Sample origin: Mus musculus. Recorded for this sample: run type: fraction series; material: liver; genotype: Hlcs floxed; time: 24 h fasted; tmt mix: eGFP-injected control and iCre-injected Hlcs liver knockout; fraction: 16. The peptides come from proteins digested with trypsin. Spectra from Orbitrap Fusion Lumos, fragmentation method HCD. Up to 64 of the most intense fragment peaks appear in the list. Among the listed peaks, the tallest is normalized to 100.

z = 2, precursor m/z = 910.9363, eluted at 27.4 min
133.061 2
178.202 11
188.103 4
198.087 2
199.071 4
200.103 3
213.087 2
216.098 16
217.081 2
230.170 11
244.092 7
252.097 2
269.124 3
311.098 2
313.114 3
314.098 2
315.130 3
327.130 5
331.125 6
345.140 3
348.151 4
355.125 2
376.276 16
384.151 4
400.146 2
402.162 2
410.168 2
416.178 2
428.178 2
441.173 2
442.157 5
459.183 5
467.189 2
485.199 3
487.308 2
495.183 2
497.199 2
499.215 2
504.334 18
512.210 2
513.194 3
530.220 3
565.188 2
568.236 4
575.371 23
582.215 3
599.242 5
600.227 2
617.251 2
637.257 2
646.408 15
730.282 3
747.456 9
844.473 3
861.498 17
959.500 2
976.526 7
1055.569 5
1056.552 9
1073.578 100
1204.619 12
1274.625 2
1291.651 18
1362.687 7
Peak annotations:
mz,ion
376.276,y1+
504.334,y2+
575.371,y3+
646.408,y4+
747.456,y5+
861.498,y6+
976.526,y7+
1073.578,y8+
1204.619,y9+
1291.651,y10+
1362.687,y11+
216.098,b2+
331.125,b3+
459.183,b4+
530.220,b5+
617.251,b6+
487.308,y2-NH3+
844.473,y6-NH3+
959.500,y7-NH3+
1055.569,y8-H2O+
1056.552,y8-NH3+
1274.625,y10-NH3+
198.087,b2-H2O+
199.071,b2-NH3+
313.114,b3-H2O+
314.098,b3-NH3+
441.173,b4-H2O+
442.157,b4-NH3+
512.210,b5-H2O+
513.194,b5-NH3+
599.242,b6-H2O+
600.227,b6-NH3+
730.282,b7-H2O+
188.103,a2+
200.103,internal-QA
213.087,internal-PD
217.081,internal-TD
244.092,internal-DQ
315.130,internal-DQA
327.130,internal-PDN
345.140,internal-TDQ
402.162,internal-DQAS
416.178,internal-TDQA
428.178,internal-PDNT
499.215,internal-PDNTA
230.170,tag ion
Peptide: NTDQASMPDNTAAQK(tmt)
Estimated probability: 99%
Theoretical neutral mass: 1819.8573 Da; Mass error: +0.4 ppm; Explained intensity: 88%; Precursor neutral mass: 1819.858 Da; Order not fixed by the main ion series: N1-T2